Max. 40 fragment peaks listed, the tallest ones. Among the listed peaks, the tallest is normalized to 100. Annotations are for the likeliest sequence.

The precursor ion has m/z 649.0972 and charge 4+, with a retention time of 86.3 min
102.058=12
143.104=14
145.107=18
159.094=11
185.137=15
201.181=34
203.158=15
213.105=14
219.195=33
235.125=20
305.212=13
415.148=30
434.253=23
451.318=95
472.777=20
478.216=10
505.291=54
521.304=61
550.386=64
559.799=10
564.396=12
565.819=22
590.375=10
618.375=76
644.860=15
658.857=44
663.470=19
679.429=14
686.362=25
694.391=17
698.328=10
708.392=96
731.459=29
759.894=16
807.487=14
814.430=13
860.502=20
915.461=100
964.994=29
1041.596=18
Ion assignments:
451.32  y1 +K[+304.2054]
564.40  y2 +I
679.43  y3 +D
807.49  y4 +Q
472.78  y5^2+ +H
1041.60  y6 +P
521.30  y6^2+
686.36  y9^2+ +SQD
759.89  y10^2+ +F
434.25  b1 +[+304.2054]-E
505.29  b2 +A
618.38  b3 +L
731.46  b4 +L
860.50  b5 +E
590.38  a3
305.21  tag ion
Assignment: [+304.2054]-EALLETNFSQDPHQDIK[+304.2054]
How sure: possible
Runners-up: [+304.2054]-EALIETNFSQDPHQDIK[+304.2054] (possible)
The sequence fits with Ile and with Leu.

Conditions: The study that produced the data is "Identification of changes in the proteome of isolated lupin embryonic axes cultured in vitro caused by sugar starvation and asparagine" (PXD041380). The study's record names Lupinus albus and Lupinus mutabilis. Conditions of this sample: material: embryonic axes; time: 96 h in vitro culture; medium: Heller medium. The digestion used trypsin. For these measurements the instrument was Q Exactive.